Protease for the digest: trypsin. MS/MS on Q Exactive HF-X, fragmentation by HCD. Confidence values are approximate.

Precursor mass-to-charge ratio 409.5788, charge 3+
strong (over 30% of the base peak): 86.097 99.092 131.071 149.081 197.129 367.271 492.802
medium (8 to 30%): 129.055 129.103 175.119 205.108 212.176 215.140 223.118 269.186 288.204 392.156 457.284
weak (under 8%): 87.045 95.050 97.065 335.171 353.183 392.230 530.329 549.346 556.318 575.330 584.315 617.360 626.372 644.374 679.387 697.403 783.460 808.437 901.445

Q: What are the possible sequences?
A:
#1 EVQRIAELLR | 99%

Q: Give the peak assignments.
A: 175.119 is y1, 288.204 is y2, 530.329 is y4, 549.346 is y9²⁺, 626.372 is b5, 697.403 is b6, 679.387 is b6-H2O, 808.437 is b7-H2O, 86.097 is imm L/I